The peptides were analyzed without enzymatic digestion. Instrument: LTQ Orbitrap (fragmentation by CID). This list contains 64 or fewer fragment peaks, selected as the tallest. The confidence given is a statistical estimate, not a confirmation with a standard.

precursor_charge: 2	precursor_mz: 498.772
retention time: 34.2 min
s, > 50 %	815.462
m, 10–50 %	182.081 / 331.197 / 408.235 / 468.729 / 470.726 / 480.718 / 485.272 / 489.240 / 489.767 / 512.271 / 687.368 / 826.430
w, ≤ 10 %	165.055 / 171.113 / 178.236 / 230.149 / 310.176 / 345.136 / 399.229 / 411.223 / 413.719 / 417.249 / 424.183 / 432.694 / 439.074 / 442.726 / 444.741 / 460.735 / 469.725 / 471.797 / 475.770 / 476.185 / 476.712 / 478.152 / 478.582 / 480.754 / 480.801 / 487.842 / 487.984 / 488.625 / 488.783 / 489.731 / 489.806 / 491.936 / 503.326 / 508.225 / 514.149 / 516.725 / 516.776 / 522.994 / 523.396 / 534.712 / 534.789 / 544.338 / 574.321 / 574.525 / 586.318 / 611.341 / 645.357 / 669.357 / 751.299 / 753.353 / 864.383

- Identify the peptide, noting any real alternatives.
  AVSQVTTKY, probability 99%

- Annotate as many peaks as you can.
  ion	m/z
b2	171.11
y1	182.08
a3	230.15
y2	310.18
internal TTK	331.20
b8-18^2+	399.23
b8^2+	408.24
y3	411.22
y7^2+	413.72
b5	485.27
precursor-18^2+	489.77
y4	512.27
b6	586.32
y5	611.34
b7-18	669.36
b7	687.37
b8	815.46
y7	826.43

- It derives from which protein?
  Beta-1,4 N-acetylgalactosaminyltransferase 1 (B4GALNT1, Q00973), residues 343 to 351.

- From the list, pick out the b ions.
  b2, b5, b6, b7 and b8.

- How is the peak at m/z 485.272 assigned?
  m/z 485.272 is due to b5, that is, the first 5 residues (AVSQV), charge 1+.